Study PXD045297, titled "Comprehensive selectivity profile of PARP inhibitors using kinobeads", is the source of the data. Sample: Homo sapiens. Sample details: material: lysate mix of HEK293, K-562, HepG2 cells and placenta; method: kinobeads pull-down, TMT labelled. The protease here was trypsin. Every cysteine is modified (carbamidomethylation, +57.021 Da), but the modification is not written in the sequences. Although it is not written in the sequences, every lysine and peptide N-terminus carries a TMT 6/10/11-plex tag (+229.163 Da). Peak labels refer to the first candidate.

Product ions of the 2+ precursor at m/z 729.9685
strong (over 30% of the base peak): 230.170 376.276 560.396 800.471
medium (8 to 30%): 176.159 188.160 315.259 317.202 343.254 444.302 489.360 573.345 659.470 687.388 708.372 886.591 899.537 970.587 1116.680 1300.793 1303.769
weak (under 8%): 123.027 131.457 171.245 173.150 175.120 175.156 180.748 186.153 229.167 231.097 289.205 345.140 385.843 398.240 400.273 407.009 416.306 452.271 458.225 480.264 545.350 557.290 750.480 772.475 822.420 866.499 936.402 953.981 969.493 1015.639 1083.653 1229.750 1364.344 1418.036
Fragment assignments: y1 +K at 376.276, y2 +L at 489.360, y3 +A at 560.396, y4 +V at 659.470, y6 +NL at 886.591, y7 +E at 1015.639, y8 +T at 1116.680, b1 +L at 343.254, b2 +T at 444.302, b3 +E at 573.345, b4 +N at 687.388, b5 +L at 800.471, b6 +V at 899.537, b8 +AL at 1083.653, a1 at 315.259, a2 at 416.306, a3 at 545.350, a5 at 772.475, int(TE) at 231.097, int(TEN) at 345.140, int(NLVA) at 398.240, int(TENL) at 458.225, cleaved tag at 230.170
Peptide: LTENLVALK 99%
PTMs: only the fixed ones
Precursor error: +0.1 ppm
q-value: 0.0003
Observed mass: 1457.922 Da
Order not shown by the fragments: none